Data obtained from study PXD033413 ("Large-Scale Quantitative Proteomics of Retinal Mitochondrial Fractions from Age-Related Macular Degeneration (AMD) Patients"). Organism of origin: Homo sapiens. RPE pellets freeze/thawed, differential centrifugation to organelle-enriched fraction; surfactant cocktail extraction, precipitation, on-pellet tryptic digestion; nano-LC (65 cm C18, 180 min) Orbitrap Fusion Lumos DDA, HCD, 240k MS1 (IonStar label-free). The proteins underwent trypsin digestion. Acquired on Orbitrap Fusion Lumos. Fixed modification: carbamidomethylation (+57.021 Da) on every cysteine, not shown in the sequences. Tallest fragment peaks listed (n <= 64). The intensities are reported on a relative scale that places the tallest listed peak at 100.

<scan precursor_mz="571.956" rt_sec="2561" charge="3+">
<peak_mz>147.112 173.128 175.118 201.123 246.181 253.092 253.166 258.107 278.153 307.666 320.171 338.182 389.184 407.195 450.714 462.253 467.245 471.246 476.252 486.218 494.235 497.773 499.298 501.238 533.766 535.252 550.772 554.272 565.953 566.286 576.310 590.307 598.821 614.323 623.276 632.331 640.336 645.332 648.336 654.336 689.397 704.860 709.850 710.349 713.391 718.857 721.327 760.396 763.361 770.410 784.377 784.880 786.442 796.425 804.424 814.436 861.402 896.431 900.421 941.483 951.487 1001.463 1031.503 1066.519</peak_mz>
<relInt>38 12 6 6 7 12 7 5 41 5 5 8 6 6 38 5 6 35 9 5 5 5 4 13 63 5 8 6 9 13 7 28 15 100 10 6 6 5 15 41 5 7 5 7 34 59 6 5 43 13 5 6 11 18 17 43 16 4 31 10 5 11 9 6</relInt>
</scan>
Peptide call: LRGTADVTHDLQEMK
Assignment confidence: 99%
Modified residues: none
Molecular formula: C71H120N22O25S
Protein match: Solute carrier family 2, facilitated glucose transporter member 1 (SLC2A1, P11166)
Location: 231-245
Neutral mass: 1712.846 Da
Peak annotations: b6 (614.323); b10^2 (533.766); b13^2 (718.857); y6 (763.361); b8 (814.436); y2 (278.153); b12^2 (654.336); y1 (147.112); y7^2 (450.714); b7 (713.391); y7 (900.421); b11^2 (590.307); b8-18 (796.425); y5 (648.336); prec-17^3 (566.286); y8^2 (501.238); int VT-28 (173.128); int HD (253.092); a8 (786.442); y8 (1001.463); b9^2 (476.252); prec-18^3 (565.953); y9^2 (550.772); int VTH (338.182); b2-17 (253.166); b13-17^2 (710.349); b14^2 M+1 (784.880); int VT (201.123); y3 (407.195); b9-18^2 (467.245); b10 (1066.519); y3-18 (389.184); int QE (258.107); int DLQE (486.218); y4 (535.252); b12-18^2 (645.332); b14^2 (784.377); b13-18^2 (709.850); int HDLQ (494.235); b6^2 (307.666); int VTH-18 (320.171); b5 (499.298)